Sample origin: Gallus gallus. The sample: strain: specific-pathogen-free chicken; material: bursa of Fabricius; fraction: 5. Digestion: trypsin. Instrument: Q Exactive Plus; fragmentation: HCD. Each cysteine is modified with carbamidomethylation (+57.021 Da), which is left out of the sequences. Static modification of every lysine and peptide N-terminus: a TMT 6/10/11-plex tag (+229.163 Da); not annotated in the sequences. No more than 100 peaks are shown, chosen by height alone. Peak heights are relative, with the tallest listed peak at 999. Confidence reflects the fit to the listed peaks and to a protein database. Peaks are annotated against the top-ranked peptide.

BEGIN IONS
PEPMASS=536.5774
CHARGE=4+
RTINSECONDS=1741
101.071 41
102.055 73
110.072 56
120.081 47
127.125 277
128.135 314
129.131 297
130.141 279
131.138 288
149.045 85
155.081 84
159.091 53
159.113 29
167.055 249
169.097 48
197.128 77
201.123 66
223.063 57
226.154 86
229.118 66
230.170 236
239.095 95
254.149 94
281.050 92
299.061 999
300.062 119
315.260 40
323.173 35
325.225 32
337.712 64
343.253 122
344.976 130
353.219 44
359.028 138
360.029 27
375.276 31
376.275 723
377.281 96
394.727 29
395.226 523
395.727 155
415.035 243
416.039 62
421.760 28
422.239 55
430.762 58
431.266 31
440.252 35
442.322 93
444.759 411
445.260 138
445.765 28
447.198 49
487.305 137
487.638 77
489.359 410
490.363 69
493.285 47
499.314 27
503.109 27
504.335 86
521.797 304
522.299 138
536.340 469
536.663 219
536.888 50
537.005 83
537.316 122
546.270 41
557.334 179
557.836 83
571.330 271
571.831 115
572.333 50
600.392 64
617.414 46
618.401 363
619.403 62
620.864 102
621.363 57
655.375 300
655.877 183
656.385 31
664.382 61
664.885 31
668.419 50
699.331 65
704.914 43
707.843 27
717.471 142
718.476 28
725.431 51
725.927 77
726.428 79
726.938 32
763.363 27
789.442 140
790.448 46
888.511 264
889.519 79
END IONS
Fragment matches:
376.275  y1
489.359  y2
618.401  y3
717.471  y4
343.253  b1
337.712  b4(2+)
789.442  b5
395.226  b5(2+)
888.511  b6
444.759  b6(2+)
493.285  b7(2+)
521.797  b8(2+)
571.330  b9(2+)
620.864  b10(2+)
664.382  b11(2+)
600.392  y3-18
655.375  b11-18(2+)
704.914  b12-18(2+)
315.260  a1
155.081  int. PG
197.128  int. VP
201.123  int. VE-28
229.118  int. VE
254.149  int. VPG
353.219  int. VPGV
440.252  int. PGVVS
447.198  int. PPHD
546.270  int. PPHDV
102.055  imm E
110.072  imm H
230.170  cleaved tag
127.125  reporter
128.135  reporter
129.131  reporter
130.141  reporter
131.138  reporter
377.281  y1+i
395.727  b5(2+)+i
445.260  b6(2+)+i
445.765  b6(2+)+2i
490.363  y2+i
522.299  b8(2+)+i
571.831  b9(2+)+i
572.333  b9(2+)+2i
619.403  y3+i
621.363  b10(2+)+i
655.877  b11-18(2+)+i
664.885  b11(2+)+i
718.476  y4+i
790.448  b5+i
889.519  b6+i
Peptide candidates:
1. LPPHDVPGVVSVVELK, confident, 99%
Modified residues: only the fixed ones
Chemical formula: C94[13C]8H169N21[15N]2O26
Matched intensity: 61%
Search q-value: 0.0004
Measured neutral mass: 2142.280 Da
Order taken from the database: P2-H4